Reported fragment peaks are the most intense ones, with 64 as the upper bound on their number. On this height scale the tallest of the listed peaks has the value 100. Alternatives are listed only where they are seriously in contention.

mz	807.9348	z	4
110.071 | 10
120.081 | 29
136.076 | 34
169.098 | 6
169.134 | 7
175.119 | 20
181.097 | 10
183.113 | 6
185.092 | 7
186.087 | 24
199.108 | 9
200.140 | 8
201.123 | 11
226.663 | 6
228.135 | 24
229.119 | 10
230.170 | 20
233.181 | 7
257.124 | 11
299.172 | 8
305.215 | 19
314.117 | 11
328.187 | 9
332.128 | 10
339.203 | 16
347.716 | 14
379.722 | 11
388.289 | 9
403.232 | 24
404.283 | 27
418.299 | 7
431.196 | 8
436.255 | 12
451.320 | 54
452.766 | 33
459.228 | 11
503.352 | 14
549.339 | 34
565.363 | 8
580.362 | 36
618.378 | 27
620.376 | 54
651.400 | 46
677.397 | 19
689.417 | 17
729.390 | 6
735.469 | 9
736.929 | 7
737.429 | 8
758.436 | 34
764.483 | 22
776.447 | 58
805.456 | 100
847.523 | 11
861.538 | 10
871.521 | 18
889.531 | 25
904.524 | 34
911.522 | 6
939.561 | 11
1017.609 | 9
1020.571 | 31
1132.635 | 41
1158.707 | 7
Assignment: [+304.2071]-VVDASIMPSM[+15.9949]VSGNLNAPTIM[+15.9949]IAEK[+304.2071]
ID confidence: 0.95
Chemical formula: C127[13C]14H240N30[15N]4O44S3; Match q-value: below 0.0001; Protein's organism: Homo sapiens
Interpreted peaks:
299.172: internal LNA
305.215: cleaved tag
314.117: internal PSM[+15.9949]-H2O
332.128: internal PSM[+15.9949]
404.283: b1
431.196: internal PSM[+15.9949]V
451.320: y1
459.228: internal PTIM[+15.9949]
503.352: b2
580.362: y2
618.378: b3
651.400: y3
689.417: b4
758.436: b5-H2O
764.483: y4
776.447: b5
847.523: y5-CH4SO
861.538: a6
871.521: b6-H2O
889.531: b6
911.522: y5
1020.571: b7
1158.707: y8-CH4SO

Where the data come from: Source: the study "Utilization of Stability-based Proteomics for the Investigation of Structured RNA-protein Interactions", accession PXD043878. The sample was prepared from Homo sapiens. Sample details: strain: LNCaP; material: nuclear lysate. Cleaved with trypsin. Instrument = Orbitrap Exploris 480; fragmentation = HCD.